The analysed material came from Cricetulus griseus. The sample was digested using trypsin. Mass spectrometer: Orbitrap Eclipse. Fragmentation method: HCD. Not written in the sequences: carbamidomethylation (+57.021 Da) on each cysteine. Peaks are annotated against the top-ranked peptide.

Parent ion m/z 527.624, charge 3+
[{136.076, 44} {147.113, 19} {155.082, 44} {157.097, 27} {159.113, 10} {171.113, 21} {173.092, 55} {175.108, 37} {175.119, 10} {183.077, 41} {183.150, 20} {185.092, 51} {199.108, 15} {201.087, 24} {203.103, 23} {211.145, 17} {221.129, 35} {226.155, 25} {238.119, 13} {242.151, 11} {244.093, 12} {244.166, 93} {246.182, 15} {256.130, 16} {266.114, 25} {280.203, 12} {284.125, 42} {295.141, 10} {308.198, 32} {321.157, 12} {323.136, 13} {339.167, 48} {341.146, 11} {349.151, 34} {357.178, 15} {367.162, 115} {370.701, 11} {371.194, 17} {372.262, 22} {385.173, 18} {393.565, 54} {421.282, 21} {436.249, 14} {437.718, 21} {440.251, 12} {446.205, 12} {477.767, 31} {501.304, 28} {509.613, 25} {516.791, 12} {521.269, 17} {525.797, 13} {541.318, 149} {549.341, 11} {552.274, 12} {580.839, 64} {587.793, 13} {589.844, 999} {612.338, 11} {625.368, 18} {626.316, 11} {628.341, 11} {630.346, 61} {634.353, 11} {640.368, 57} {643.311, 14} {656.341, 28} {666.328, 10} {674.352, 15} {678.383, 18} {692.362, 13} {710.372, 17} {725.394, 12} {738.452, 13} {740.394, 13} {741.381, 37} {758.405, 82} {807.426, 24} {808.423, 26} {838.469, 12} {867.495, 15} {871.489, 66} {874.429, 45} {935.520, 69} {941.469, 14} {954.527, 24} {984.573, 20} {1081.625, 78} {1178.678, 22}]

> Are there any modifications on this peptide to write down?
No modifications to list.

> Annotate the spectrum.
y1: 147.113
int. TP-CO: 171.113
a2: 173.092
int. TT-CO: 175.108
b2-H2O: 183.077
int. PI-CO: 183.150
int. TT-H2O: 185.092
int. TP: 199.108
b2: 201.087
int. TT: 203.103
int. PI: 211.145
y2-H2O: 226.155
y4-H2O++: 242.151
y2: 244.166
b3-H2O: 284.125
int. PPI: 308.198
y6-H2O++: 370.701
y6-NH3++: 371.194
y3: 372.262
b4-H2O: 385.173
int. PPII: 421.282
y7++: 436.249
y4: 501.304
y9++: 541.318
int. PPIIQ: 549.341
y10-H2O++: 580.839
y10++: 589.844
y5-H2O: 612.338
y5: 630.346
y11++: 640.368
int. PPIIQE: 678.383
b7-H2O: 692.362
b7: 710.372
y6-H2O: 740.394
y6-NH3: 741.381
y6: 758.405
y7: 871.489
y8: 984.573
y9: 1081.625
y10: 1178.678

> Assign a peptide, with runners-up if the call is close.
1. EATTPPIIQEEKPK, 0.99

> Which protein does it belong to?
Protein disulfide-isomerase (Pdia3, Q91Z81), residues 483 to 496 (not unique: other genes encoding it, 2).

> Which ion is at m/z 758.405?
At m/z 758.405 the ion is y6, which denotes the last 6 residues (QEEKPK), charge 1+.